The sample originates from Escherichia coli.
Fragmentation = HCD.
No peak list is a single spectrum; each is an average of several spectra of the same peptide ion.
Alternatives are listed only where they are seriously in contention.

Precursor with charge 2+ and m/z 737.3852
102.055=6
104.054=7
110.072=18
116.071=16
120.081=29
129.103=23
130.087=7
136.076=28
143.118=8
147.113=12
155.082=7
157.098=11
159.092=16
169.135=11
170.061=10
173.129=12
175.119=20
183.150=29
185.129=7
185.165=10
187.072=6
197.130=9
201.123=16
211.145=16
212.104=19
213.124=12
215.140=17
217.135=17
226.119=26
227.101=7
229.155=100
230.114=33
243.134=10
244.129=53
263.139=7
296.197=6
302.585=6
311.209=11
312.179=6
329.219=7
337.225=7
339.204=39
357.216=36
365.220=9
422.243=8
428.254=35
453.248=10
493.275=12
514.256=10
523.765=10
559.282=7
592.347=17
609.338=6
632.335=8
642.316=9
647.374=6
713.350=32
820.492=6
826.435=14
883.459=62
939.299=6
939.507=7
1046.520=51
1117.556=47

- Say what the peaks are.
  104.054 (imm. M); 110.072 (imm. H); 136.076 (imm. Y); 175.119 (y1); 185.129 (internal-IA); 226.119 (b2-H2O); 244.129 (b2); 312.179 (y2); 329.219 (a3); 339.204 (b3-H2O); 357.216 (b3); 428.254 (b4); 514.256 (y4); 523.765 (y9^2); 559.282 (y10^2); 642.316 (y5); 713.350 (y6); 826.435 (y7); 883.459 (y8); 1046.520 (y9); 1117.556 (y10)

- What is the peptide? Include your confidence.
  1. LS[Carbamyl]IAYGIAQAMHR [99%]

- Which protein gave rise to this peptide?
  Enoyl-[acyl-carrier-protein] reductase [NADH] FabI (fabI, P0AEK4), residues 18 to 30.

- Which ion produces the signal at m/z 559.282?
  The signal at m/z 559.282 is annotated y10^2: the last 10 residues (AYGIAQAMHR), charge 2+.

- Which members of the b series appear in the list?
  b2, b3 and b4.

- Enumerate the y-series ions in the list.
  y1, y2, y4, y5, y6, y7, y8, y9 and y10.